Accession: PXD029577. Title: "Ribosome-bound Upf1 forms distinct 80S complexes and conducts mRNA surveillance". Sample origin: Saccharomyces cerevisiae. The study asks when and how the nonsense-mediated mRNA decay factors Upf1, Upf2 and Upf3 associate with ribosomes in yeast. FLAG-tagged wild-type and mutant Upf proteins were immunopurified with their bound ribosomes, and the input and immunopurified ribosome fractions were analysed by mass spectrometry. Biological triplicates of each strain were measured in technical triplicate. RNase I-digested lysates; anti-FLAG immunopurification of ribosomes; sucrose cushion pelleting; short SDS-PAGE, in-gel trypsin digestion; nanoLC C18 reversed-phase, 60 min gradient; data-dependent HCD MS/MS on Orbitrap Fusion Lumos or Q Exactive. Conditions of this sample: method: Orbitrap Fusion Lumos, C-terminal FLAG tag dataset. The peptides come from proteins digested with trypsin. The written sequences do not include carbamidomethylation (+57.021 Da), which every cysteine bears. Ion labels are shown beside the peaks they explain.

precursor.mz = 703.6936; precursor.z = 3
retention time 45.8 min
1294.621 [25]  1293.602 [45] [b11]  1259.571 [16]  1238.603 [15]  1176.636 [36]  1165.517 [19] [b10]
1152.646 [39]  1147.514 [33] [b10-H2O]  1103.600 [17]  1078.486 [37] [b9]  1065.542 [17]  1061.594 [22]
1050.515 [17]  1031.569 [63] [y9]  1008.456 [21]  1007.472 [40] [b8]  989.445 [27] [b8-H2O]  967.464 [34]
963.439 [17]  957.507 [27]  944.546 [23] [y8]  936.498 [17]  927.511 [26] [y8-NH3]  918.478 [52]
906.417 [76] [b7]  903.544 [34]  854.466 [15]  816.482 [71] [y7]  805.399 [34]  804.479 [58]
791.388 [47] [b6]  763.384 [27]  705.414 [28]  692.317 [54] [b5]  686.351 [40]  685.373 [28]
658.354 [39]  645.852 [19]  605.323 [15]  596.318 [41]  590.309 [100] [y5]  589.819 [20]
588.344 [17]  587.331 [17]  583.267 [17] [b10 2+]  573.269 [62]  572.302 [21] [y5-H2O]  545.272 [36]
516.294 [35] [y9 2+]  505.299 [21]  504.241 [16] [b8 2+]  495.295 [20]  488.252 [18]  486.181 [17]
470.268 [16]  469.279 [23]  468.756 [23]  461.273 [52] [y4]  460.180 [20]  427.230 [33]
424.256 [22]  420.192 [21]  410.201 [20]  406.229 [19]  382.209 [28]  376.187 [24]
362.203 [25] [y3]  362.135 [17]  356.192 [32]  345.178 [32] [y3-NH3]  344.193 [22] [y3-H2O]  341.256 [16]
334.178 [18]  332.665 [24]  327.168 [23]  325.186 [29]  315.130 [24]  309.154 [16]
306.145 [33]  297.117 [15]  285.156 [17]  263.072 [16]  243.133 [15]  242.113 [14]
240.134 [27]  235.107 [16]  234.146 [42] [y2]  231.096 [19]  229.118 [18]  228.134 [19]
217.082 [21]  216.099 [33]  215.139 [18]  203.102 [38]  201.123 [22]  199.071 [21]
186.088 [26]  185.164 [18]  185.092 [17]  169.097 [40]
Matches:
1. FRDCIVDTASQLLEVQSK (0.99)
Modified residues: only the fixed ones | Elemental formula: C90H149N25O31S | Theoretical neutral mass: 2108.0572 Da | Explained intensity: 33% | Organism: Saccharomyces cerevisiae | Observed mass: 2108.059 Da